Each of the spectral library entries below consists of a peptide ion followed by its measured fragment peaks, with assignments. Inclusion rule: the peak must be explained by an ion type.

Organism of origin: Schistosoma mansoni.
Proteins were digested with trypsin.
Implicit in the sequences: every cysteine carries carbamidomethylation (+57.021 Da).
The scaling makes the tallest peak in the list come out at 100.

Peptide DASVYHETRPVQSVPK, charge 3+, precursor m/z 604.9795
{129.101, 33} [y1-H2O]
{130.086, 10} [y1-NH3]
{136.076, 11} [immonium Y]
{147.113, 19} [y1]
{159.076, 41} [a2]
{187.072, 27} [b2]
{226.155, 24} [y2-H2O]
{227.139, 3} [y2-NH3]
{244.166, 100} [y2]
{256.093, 29} [b3-H2O]
{274.103, 23} [b3]
{301.130, 9} [internal-YH]
{355.161, 13} [b4-H2O]
{1140.630, 4} [y10]
{1383.663, 8} [b12]
{1440.762, 9} [y12]
{1470.700, 9} [b13]
Match probability: 99%

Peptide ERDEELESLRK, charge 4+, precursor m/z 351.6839
{102.055, 78} [a1]
{112.087, 14} [immonium R-NH3]
{129.102, 19} [y1-H2O]
{130.086, 18} [y1-NH3]
{147.112, 17} [y1]
{249.160, 94} [y6+++]
{268.140, 19} [b2-H2O]
{303.214, 18} [y2]
{383.167, 58} [b3-H2O]
{401.178, 12} [b3]
{416.297, 20} [y3]
{486.267, 33} [internal-ESLR]
{503.330, 100} [y4]
{512.210, 29} [b4-H2O]
{530.222, 16} [b4]
{614.363, 20} [y5-H2O]
{632.371, 59} [y5]
{659.263, 18} [b5]
Match probability: 99%